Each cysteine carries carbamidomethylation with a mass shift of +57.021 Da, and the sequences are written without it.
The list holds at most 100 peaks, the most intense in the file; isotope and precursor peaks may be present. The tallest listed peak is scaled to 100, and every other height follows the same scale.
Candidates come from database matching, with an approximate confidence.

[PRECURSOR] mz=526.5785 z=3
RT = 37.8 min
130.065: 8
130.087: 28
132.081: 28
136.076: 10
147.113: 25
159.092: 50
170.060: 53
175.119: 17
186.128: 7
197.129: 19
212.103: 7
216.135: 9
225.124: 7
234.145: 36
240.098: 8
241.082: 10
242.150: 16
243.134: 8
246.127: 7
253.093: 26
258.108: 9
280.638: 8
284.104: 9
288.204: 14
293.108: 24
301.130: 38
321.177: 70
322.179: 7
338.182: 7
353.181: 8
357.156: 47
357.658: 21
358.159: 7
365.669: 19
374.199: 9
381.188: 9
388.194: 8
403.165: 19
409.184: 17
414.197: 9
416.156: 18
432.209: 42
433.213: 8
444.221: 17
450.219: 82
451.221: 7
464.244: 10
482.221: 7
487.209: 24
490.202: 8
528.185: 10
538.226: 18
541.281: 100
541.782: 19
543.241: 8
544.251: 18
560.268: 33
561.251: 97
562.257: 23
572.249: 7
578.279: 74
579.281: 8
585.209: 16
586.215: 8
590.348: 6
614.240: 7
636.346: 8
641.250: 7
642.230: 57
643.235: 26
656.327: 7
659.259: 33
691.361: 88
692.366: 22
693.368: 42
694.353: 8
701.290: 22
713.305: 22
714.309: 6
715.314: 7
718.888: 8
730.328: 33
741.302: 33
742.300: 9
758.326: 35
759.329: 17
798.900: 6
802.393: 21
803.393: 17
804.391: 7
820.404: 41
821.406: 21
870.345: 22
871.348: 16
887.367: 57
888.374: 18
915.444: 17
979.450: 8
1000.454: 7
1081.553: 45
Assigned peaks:
147.113 → y1
234.145 → y2
321.177 → y3
450.219 → y4
578.279 → y5
691.361 → y6
820.404 → y7
487.209 → b3
659.259 → b5
758.326 → b6
887.367 → b7
1000.454 → b8
130.087 → y1-NH3
216.135 → y2-H2O
432.209 → y4-H2O
560.268 → y5-H2O
561.251 → y5-NH3
280.638 → y5-H2O++
802.393 → y7-H2O
585.209 → b4-NH3
293.108 → b4-NH3++
641.250 → b5-H2O
642.230 → b5-NH3
741.302 → b6-NH3
870.345 → b7-NH3
730.328 → a6
225.124 → int(EL-H2O)
240.098 → int(QE-H2O)
242.150 → int(LQ)
243.134 → int(EL)
253.093 → int(HN(+0.98))
258.108 → int(QE)
301.130 → int(YH)
409.184 → int(HN(+0.98)GV)
416.156 → int(YHN(+0.98))
136.076 → immonium Y
159.092 → immonium W
322.179 → y3 isotope
433.213 → y4-H2O isotope
451.221 → y4 isotope
562.257 → y5-NH3 isotope
579.281 → y5 isotope
586.215 → b4-NH3 isotope
643.235 → b5-NH3 isotope
692.366 → y6 isotope
742.300 → b6-NH3 isotope
759.329 → b6 isotope
803.393 → y7-H2O isotope
804.391 → y7-H2O 2nd isotope
821.406 → y7 isotope
871.348 → b7-NH3 isotope
888.374 → b7 isotope
Sequences that fit:
1. WYHN(+0.98)GVELQESSK	0.98
Modified residues: deamidation on N4; Molecular formula: C70H100N18O24; Intensity explained: 64%; Cleavages seen: 9 of 12; Species: Mus musculus; Residues the ladder does not order: W1-H3, N4-G5

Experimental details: Sample source (organism): Mus musculus. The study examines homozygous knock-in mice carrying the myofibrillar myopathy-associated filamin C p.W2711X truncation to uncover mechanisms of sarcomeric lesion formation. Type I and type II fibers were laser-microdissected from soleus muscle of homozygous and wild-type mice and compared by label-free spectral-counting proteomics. The proteins underwent trypsin digestion. MS instrument: Q Exactive.